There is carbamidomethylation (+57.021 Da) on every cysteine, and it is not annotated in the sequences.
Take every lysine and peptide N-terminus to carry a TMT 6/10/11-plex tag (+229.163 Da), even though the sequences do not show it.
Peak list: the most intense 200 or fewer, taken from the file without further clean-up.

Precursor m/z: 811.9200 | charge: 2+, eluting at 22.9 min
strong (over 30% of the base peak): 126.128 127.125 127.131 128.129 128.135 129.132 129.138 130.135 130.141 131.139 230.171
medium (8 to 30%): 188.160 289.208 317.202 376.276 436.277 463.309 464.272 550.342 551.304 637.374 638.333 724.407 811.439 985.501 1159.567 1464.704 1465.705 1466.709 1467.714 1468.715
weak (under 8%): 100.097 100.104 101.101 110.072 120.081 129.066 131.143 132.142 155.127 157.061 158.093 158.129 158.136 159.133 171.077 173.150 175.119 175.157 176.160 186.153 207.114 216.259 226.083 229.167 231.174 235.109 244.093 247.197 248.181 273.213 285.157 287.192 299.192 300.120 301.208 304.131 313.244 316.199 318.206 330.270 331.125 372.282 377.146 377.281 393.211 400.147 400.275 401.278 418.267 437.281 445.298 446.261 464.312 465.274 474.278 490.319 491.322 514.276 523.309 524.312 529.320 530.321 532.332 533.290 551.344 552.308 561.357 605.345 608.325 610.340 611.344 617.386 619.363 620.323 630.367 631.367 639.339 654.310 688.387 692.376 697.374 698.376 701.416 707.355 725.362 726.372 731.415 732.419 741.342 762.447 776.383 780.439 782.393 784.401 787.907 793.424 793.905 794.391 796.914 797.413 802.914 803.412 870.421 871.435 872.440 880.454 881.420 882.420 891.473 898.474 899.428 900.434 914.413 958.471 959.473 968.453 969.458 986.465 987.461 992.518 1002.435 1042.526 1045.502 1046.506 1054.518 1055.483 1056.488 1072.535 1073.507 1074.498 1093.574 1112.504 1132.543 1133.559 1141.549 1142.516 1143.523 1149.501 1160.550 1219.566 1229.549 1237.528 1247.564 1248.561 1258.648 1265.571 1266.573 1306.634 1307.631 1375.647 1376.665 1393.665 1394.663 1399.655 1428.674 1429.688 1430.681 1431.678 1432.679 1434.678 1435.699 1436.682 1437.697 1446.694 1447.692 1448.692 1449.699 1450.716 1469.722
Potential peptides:
1. SFSSSSSSSSSK (prob. 0.99)
Error: +3.3 ppm
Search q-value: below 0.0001
Taxon: Mus musculus
Ions assigned: [(120.081, "immonium F"), (126.128, "reporter ion"), (127.125, "reporter ion"), (127.131, "reporter ion"), (128.129, "reporter ion"), (128.135, "reporter ion"), (129.132, "reporter ion"), (129.138, "reporter ion"), (130.135, "reporter ion"), (130.141, "reporter ion"), (131.139, "reporter ion"), (131.143, "reporter ion"), (132.142, "reporter ion isotope"), (207.114, "int. FS-CO"), (230.171, "cleaved tag"), (231.174, "cleaved tag isotope"), (235.109, "int. FS"), (289.208, "a1"), (317.202, "b1"), (318.206, "b1 isotope"), (376.276, "y1"), (377.281, "y1 isotope"), (436.277, "a2"), (437.281, "a2 isotope"), (445.298, "y2-H2O"), (446.261, "b2-H2O"), (463.309, "y2"), (464.272, "b2"), (464.312, "y2 isotope"), (465.274, "b2 isotope"), (523.309, "a3"), (524.312, "a3 isotope"), (532.332, "y3-H2O"), (533.290, "b3-H2O"), (550.342, "y3"), (551.304, "b3"), (551.344, "y3 isotope"), (552.308, "b3 isotope"), (610.340, "a4"), (611.344, "a4 isotope"), (619.363, "y4-H2O"), (620.323, "b4-H2O"), (637.374, "y4"), (638.333, "b4"), (639.339, "b4 isotope"), (697.374, "a5"), (698.376, "a5 isotope"), (707.355, "b5-H2O"), (724.407, "y5"), (725.362, "b5"), (726.372, "b5 isotope"), (793.424, "y6-H2O"), (794.391, "b6-H2O"), (802.914, "precursor-H2O²⁺"), (803.412, "precursor-H2O²⁺ isotope"), (871.435, "a7"), (872.440, "a7 isotope"), (880.454, "y7-H2O"), (881.420, "b7-H2O"), (882.420, "b7-H2O isotope"), (898.474, "y7"), (899.428, "b7"), (900.434, "b7 isotope"), (958.471, "a8"), (959.473, "a8 isotope"), (968.453, "b8-H2O"), (969.458, "b8-H2O isotope"), (985.501, "y8"), (986.465, "b8"), (987.461, "b8 isotope"), (1045.502, "a9"), (1046.506, "a9 isotope"), (1054.518, "y9-H2O"), (1055.483, "b9-H2O"), (1056.488, "b9-H2O isotope"), (1072.535, "y9"), (1073.507, "b9"), (1141.549, "y10-H2O"), (1142.516, "b10-H2O"), (1143.523, "b10-H2O isotope"), (1159.567, "y10"), (1219.566, "a11"), (1229.549, "b11-H2O"), (1247.564, "b11"), (1248.561, "b11 isotope"), (1306.634, "y11"), (1307.631, "y11 isotope")]

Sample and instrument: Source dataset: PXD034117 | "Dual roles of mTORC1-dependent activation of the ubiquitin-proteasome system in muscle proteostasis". Taxonomy: Mus musculus. The sample: material: skeletal muscle. Digested with trypsin. Measurements were performed with Q Exactive HF as the instrument.